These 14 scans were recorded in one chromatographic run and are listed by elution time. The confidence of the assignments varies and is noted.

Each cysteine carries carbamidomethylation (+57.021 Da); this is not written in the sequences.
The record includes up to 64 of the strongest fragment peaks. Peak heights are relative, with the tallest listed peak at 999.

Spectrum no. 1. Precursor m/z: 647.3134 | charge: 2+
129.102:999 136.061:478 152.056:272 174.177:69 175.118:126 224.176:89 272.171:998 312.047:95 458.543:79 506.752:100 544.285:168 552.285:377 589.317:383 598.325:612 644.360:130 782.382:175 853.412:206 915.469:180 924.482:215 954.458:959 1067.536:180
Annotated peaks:
* 175.118 = y1 +R
* 272.171 = y2 +P
* 644.360 = b6
* 552.285 = y6-H3PO4
* 782.382 = y8-H3PO4
* 853.412 = y9-H3PO4
* 954.458 = y10-H3PO4
* 1067.536 = y11-H3PO4
* 224.176 = b2-H2O
* 924.482 = b10-H3PO4
* 598.325 = precursor-H3PO4^2
Candidate: KLTATEGPGS(+79.97)PR
Confidence: 0.99
Precursor mass error: -0.3 ppm; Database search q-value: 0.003; Precursor neutral mass: 1292.612 Da

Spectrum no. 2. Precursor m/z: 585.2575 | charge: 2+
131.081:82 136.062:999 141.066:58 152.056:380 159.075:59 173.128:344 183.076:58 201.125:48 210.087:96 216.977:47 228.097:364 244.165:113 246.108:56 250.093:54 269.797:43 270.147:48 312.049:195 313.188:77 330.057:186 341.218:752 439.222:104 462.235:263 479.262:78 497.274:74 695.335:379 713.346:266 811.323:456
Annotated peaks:
* 244.165 = y2 +PK
* 341.218 = y3 +P
* 811.323 = y7
* 159.075 = b2 +AS
* 246.108 = b3 +S
* 497.274 = y5-H3PO4
* 713.346 = y7-H3PO4
* 141.066 = b2-H2O
* 228.097 = b3-H2O
* 131.081 = a2
* 173.128 = int. SL-CO
* 201.125 = int. SL
Candidate: ASSLSESS(+79.97)PPK
Confidence: 0.65
Alternatives: ASSLSES(+79.97)SPPK, 0.25
Same sequence; the site is what is uncertain.
Precursor neutral mass: 1168.500 Da

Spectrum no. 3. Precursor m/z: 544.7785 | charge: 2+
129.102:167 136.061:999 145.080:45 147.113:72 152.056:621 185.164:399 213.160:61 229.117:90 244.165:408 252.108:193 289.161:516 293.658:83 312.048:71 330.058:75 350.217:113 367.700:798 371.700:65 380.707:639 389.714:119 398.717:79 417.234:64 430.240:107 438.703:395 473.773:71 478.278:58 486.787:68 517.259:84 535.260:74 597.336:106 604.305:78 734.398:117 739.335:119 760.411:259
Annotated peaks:
* 147.113 = y1 +K
* 244.165 = y2 +P
* 739.335 = y6
* 438.703 = y7^2 +H
* 213.160 = b2 +LV
* 350.217 = b3 +H
* 129.102 = y1-H2O
* 389.714 = y7-H3PO4^2
* 185.164 = a2
Candidate: LVHNLTS(+79.97)PK
Confidence: 0.85
Alternatives: LVHNLT(+79.97)SPK, 0.15
Same sequence; the site is what is uncertain.
Precursor mass error: -0.2 ppm; Precursor neutral mass: 1087.542 Da

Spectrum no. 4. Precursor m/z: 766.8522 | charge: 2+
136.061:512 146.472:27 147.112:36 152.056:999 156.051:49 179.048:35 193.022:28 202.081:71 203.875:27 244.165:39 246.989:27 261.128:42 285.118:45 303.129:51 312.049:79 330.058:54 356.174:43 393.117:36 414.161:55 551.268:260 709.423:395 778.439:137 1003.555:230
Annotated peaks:
* 147.112 = y1 +K
* 244.165 = y2 +P
* 709.423 = y7
* 551.268 = y10^2 +PQS(+79.97)
* 202.081 = b2 +SN
* 303.129 = b3 +T
* 778.439 = y8-H3PO4
* 1003.555 = y10-H3PO4
* 285.118 = b3-H2O
* 414.161 = b4-H2O
* 393.117 = int. PQS(+79.97)
Candidate: SNTEPQS(+79.97)PPIASPK
Confidence: 0.99
Precursor mass error: -1.4 ppm; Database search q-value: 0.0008; Precursor neutral mass: 1531.690 Da

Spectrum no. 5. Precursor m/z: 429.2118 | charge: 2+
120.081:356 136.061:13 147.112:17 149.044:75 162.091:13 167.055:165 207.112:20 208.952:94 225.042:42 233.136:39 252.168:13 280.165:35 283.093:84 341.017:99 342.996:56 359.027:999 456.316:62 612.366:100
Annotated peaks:
* 147.112 = y1 +K
* 456.316 = y4 +PIV
* 612.366 = y6-H3PO4
* 120.081 = Imm-F
Candidate: FS(+79.97)SPIVK
Confidence: 0.50
Alternatives: FSS(+79.97)PIVK, 0.45
Same sequence; the site is what is uncertain.
Precursor neutral mass: 856.409 Da

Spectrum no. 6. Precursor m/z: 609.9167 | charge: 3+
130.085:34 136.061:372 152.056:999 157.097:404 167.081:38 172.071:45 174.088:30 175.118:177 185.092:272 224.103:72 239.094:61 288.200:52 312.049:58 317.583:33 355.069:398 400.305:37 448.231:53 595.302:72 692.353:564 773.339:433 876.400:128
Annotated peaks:
* 175.118 = y1 +R
* 288.200 = y2 +L
* 448.231 = y3 +C
* 595.302 = y4 +F
* 692.353 = y5 +P
* 185.092 = b2 +SP
* 876.400 = y7-H3PO4
* 773.339 = y13-H3PO4^2
* 167.081 = b2-H2O
* 157.097 = a2
Candidate: SPSSQETHDS(+79.97)PFCLR
Confidence: 0.95
Precursor mass error: -0.7 ppm; Precursor neutral mass: 1826.728 Da

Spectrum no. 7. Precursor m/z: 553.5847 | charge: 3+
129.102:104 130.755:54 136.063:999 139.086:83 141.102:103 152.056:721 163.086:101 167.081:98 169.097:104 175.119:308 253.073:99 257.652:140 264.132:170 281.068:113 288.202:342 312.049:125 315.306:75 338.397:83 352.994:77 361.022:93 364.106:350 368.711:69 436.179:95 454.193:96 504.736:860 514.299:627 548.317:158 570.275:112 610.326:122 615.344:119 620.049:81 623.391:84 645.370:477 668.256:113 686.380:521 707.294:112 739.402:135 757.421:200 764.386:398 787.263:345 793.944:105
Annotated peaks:
* 175.119 = y1 +R
* 288.202 = y2 +I
* 514.299 = y4 +PE
* 257.652 = y4^2
* 615.344 = y5 +T
* 686.380 = y6 +A
* 757.421 = y7 +A
* 739.402 = y7-H2O
* 167.081 = b2-H3PO4
* 707.294 = b8-H3PO4
* 787.263 = b8-H2O
* 454.193 = int. PPDGS
Candidate: S(+79.97)PSPPDGSPAATPEIR
Confidence: 0.70
Alternatives: SPS(+79.97)PPDGSPAATPEIR, 0.20; SPSPPDGS(+79.97)PAATPEIR, 0.05
Same sequence; the site is what is uncertain.
Precursor neutral mass: 1657.732 Da

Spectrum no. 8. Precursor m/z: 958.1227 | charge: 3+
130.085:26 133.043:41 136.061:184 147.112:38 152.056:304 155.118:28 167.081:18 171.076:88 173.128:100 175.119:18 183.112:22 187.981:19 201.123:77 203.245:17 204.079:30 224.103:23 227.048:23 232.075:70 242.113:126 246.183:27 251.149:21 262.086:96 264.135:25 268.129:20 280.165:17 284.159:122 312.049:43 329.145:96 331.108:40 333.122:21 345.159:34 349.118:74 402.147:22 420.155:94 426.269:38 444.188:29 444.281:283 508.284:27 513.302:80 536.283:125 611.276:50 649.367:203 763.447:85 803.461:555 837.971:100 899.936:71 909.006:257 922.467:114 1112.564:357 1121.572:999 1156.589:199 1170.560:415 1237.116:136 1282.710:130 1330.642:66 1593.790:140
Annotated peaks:
* 147.112 = y1 +K
* 246.183 = y2 +V
* 444.281 = y4 +PT
* 611.276 = y5 +S(+79.97)
* 1170.560 = y20^2
* 201.123 = b2 +IS
* 130.085 = y1-NH3
* 426.269 = y4-H2O
* 513.302 = y5-H3PO4
* 763.447 = y7-H3PO4
* 1593.790 = y14-H3PO4
* 922.467 = y16-H3PO4^2
* 1121.572 = y20-H3PO4^2
* 1237.116 = y22-H3PO4^2
* 183.112 = b2-H2O
* 284.159 = b3-H2O
* 444.188 = b4-H2O
* 173.128 = a2
* 204.079 = int. CA-CO
* 232.075 = int. CA
* 251.149 = int. LH
* 262.086 = int. TC
* 331.108 = int. STC-H2O
* 333.122 = int. TCA
* 349.118 = int. STC
* 420.155 = int. STCA
* 536.283 = int. PSTLH
* 649.367 = int. PSTLHI
* 133.043 = Imm-C(cam)
Candidate: ISTCAPSTLHITQNTEQELHS(+79.97)PTVK
Confidence: 0.90
Precursor mass error: -0.4 ppm; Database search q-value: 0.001; Precursor neutral mass: 2871.346 Da

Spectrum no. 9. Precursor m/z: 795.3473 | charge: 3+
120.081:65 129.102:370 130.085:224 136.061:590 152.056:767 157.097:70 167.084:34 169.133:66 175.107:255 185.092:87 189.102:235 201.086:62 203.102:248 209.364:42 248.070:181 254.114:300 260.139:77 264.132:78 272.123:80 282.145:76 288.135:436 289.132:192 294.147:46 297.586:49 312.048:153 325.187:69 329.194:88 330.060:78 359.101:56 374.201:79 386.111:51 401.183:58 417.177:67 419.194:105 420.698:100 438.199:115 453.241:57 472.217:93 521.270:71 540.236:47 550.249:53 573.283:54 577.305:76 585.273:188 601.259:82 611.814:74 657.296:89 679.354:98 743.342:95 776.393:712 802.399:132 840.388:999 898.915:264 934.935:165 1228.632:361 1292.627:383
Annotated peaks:
* 294.147 = y2 +M(+15.99)K
* 438.199 = y4 +GS
* 585.273 = y5 +F
* 743.342 = y7 +SA
* 840.388 = y8 +P
* 420.698 = y8^2
* 1292.627 = y12
* 898.915 = y16^2
* 203.102 = b2 +TT
* 129.102 = y1-H2O
* 130.085 = y1-NH3
* 374.201 = y4-CH4SO
* 521.270 = y5-CH4SO
* 776.393 = y8-CH4SO
* 1228.632 = y12-CH4SO
* 185.092 = b2-H2O
* 272.123 = b3-H3PO4
* 419.194 = b4-H3PO4
* 175.107 = a2
* 325.187 = int. PVQ
* 386.111 = int. S(+79.97)FA
* 453.241 = int. PVQQ
* 120.081 = Imm-F
Candidate: TTS(+79.97)FAESCKPVQQPSAFGSM(+15.99)K
Confidence: 0.85
Alternatives: TTSFAES(+79.97)CKPVQQPSAFGSM(+15.99)K, 0.05
Same sequence; the site is what is uncertain.
Precursor mass error: -1.0 ppm; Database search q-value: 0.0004; Precursor neutral mass: 2383.020 Da

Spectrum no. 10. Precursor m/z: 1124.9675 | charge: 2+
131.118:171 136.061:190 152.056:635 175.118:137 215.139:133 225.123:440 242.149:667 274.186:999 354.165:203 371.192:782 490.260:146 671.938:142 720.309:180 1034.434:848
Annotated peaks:
* 175.118 = y1 +R
* 274.186 = y2 +V
* 490.260 = y4 +TD
* 720.309 = y6 +DD
* 242.149 = b2 +LQ
* 371.192 = b3 +E
* 1034.434 = y10-H3PO4
* 225.123 = b2-NH3
* 354.165 = b3-NH3
Candidate: LQELESCSGLGS(+79.97)TSDDTDVR
Confidence: 0.50
Alternatives: LQELESCSGLGSTS(+79.97)DDTDVR, 0.30; LQELESCSGLGST(+79.97)SDDTDVR, 0.10
Same sequence; the site is what is uncertain.
Precursor neutral mass: 2247.920 Da

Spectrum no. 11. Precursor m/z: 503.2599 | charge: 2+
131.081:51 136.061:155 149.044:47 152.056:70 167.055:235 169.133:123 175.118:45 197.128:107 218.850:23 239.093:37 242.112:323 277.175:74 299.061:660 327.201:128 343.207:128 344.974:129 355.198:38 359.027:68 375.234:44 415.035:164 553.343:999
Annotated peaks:
* 175.118 = y1 +R
* 343.207 = y3 +PA
* 553.343 = y5 +PL
* 277.175 = y5^2
* 375.234 = y7-H3PO4^2
* 242.112 = b3-H3PO4
* 355.198 = b4-H3PO4
* 131.081 = a2
Candidate: SAT(+79.97)LPLPAR
Confidence: 0.65
Alternatives: S(+79.97)ATLPLPAR, 0.30
Same sequence; the site is what is uncertain.
Precursor neutral mass: 1004.505 Da

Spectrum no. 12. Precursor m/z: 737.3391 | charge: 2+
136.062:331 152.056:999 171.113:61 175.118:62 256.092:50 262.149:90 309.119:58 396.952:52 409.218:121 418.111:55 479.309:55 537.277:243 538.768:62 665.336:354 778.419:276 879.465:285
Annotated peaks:
* 175.118 = y1 +R
* 262.149 = y2 +S
* 409.218 = y3 +F
* 537.277 = y4 +Q
* 665.336 = y5 +Q
* 778.419 = y6 +L
* 879.465 = y7 +T
* 171.113 = b2 +LG
Candidate: LGES(+79.97)QTLQQFSR
Confidence: 0.99
Precursor mass error: -1.6 ppm; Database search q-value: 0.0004; Precursor neutral mass: 1472.664 Da

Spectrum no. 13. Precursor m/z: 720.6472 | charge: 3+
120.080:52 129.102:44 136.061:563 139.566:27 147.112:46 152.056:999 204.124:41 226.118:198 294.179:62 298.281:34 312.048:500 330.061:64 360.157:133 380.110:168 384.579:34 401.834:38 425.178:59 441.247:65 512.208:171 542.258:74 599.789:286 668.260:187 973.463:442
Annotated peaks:
* 147.112 = y1 +K
* 294.179 = y2 +F
* 441.247 = y3 +F
* 973.463 = y9
* 599.789 = y11^2 +PQ
* 425.178 = b4
* 512.208 = b5 +S
* 129.102 = y1-H2O
* 542.258 = y10-H2O^2
* 668.260 = b7-H3PO4
* 120.080 = Imm-F
Candidate: (+42.01)-ASSHSSS(+79.97)PVPQGSSSDVFFK
Confidence: 0.70
Alternatives: (+42.01)-ASSHSS(+79.97)SPVPQGSSSDVFFK, 0.15
Same sequence; the site is what is uncertain.
Precursor neutral mass: 2158.920 Da

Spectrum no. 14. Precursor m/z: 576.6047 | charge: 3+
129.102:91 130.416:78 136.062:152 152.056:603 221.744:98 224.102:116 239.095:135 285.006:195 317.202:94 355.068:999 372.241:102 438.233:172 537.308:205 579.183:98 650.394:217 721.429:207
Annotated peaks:
* 438.233 = y4
* 537.308 = y5 +V
* 650.394 = y6 +L
* 721.429 = y7 +A
* 129.102 = y1-H2O
* 224.102 = b3-H3PO4
Candidate: S(+79.97)PGGGSEANGLALVSGFK
Confidence: 0.80
Alternatives: SPGGGS(+79.97)EANGLALVSGFK, 0.10
Same sequence; the site is what is uncertain.
Precursor neutral mass: 1726.792 Da

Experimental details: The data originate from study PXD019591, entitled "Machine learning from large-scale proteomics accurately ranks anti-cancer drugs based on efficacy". Organism of origin: Homo sapiens. Experimental condition: material: cancer cell line. Proteolysis: trypsin. Acquisition was done on Q Exactive Plus.